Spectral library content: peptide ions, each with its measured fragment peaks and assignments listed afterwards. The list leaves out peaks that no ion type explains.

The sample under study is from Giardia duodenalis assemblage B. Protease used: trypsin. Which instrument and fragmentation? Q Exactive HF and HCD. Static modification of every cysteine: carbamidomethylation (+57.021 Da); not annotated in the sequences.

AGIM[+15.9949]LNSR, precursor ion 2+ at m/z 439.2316
- (86.097, 100%) <L/I immonium>
- (489.277, 26%) <y4>
- (636.314, 22%) <y5>
- (572.316, 17%) <y5-CH4SO>
- (376.194, 11%) <y3>
- (143.118, 10%) <internal GI-CO>
- (242.150, 9%) <b3>
- (175.119, 8%) <y1>
- (286.660, 6%) <y5-CH4SO^2+>
- (343.204, 6%) <y6-CH4SO^2+>
- (407.230, 5%) <precursor-CH4SO^2+>
- (375.203, 5%) <y6^2+>
- (318.661, 5%) <y5^2+>
- (171.113, 4%) <internal GI>
- (129.066, 4%) <b2>
- (262.150, 4%) <y2>
- (101.071, 3%) <a2>
- (389.184, 3%) <b4>
- (233.131, 2%) <internal IM[+15.9949]-CO>
- (104.053, 2%) <M immonium>
- (261.127, 2%) <internal IM[+15.9949]>
Probability correct: 99%

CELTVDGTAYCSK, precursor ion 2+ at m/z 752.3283
- (290.080, 100%) <b2>
- (262.085, 45%) <a2>
- (901.372, 44%) <y8>
- (1101.487, 35%) <y10>
- (403.164, 35%) <b3>
- (786.344, 30%) <y7>
- (1000.440, 27%) <y9>
- (394.175, 27%) <y3>
- (133.043, 22%) <a1>
- (486.201, 20%) <b4-H2O>
- (1214.574, 20%) <y11>
- (557.237, 20%) <y4>
- (628.278, 13%) <y5>
- (129.102, 12%) <y1-H2O>
- (504.213, 10%) <b4>
- (136.076, 9%) <Y immonium>
- (215.139, 9%) <internal LT>
- (147.113, 8%) <y1>
- (234.145, 8%) <y2>
- (272.070, 7%) <b2-H2O>
- (375.169, 5%) <a3>
- (729.326, 5%) <y6>
- (883.363, 4%) <y8-H2O>
- (385.156, 4%) <b3-H2O>
- (130.086, 4%) <y1-NH3>
- (1083.472, 3%) <y10-H2O>
- (197.129, 3%) <internal LT-H2O>
- (585.270, 3%) <b5-H2O>
- (345.141, 2%) <internal DGTA>
- (1196.567, 2%) <y11-H2O>
- (216.135, 2%) <y2-H2O>
Probability correct: 99%

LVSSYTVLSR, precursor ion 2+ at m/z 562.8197
- (86.097, 100%) <L/I immonium>
- (185.165, 82%) <a2>
- (912.479, 67%) <y8>
- (136.076, 41%) <Y immonium>
- (213.160, 28%) <b2>
- (175.119, 21%) <y1>
- (575.351, 12%) <y5>
- (825.450, 11%) <y7>
- (738.413, 8%) <y6>
- (894.470, 6%) <y8-H2O>
- (375.237, 5%) <y3>
- (237.121, 5%) <internal YT-CO>
- (201.124, 5%) <internal TV>
- (474.304, 5%) <y4>
- (173.129, 4%) <internal TV-CO>
- (1011.541, 4%) <y9>
- (557.345, 4%) <y5-H2O>
- (265.119, 4%) <internal YT>
- (262.150, 4%) <y2>
- (175.071, 4%) <internal SS>
Probability correct: 99%

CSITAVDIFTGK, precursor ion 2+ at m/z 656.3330
- (951.515, 100%) <y9>
- (248.070, 83%) <b2>
- (343.143, 80%) <b3-H2O>
- (220.075, 71%) <a2>
- (230.059, 58%) <b2-H2O>
- (120.081, 58%) <F immonium>
- (850.466, 53%) <y8>
- (133.043, 51%) <a1>
- (452.250, 45%) <y4>
- (779.430, 42%) <y7>
- (305.182, 42%) <y3>
- (680.362, 34%) <y6>
- (361.154, 33%) <b3>
- (565.333, 31%) <y5>
- (1064.604, 30%) <y10>
- (204.134, 27%) <y2>
- (129.102, 18%) <y1-H2O>
- (333.159, 14%) <a3>
- (387.188, 12%) <internal TAVD>
- (173.129, 12%) <internal SI-CO>
- (147.112, 11%) <y1>
- (201.123, 9%) <internal SI>
- (215.140, 9%) <internal IT>
- (173.092, 9%) <internal TA>
- (462.200, 9%) <b4>
- (187.145, 8%) <internal IT-CO>
- (933.509, 7%) <y9-H2O>
- (444.191, 7%) <b4-H2O>
- (186.124, 6%) <y2-H2O>
- (399.223, 6%) <internal AVDI>
- (832.453, 6%) <y8-H2O>
- (159.077, 6%) <internal TG>
Probability correct: 99%

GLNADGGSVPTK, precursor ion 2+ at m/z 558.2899
- (129.102, 100%) <y1-H2O>
- (86.097, 74%) <L/I immonium>
- (345.213, 60%) <y3>
- (143.118, 51%) <a2>
- (549.279, 37%) <precursor-H2O^2+>
- (84.081, 34%) <K-NH3 immonium>
- (87.056, 33%) <N immonium>
- (147.113, 33%) <y1>
- (645.359, 24%) <y7>
- (171.113, 23%) <b2>
- (760.383, 22%) <y8>
- (285.155, 20%) <b3>
- (88.040, 18%) <D immonium>
- (130.087, 14%) <y1-NH3>
- (831.426, 12%) <y9>
- (945.456, 9%) <y10>
- (248.161, 8%) <y2>
Probability correct: 99%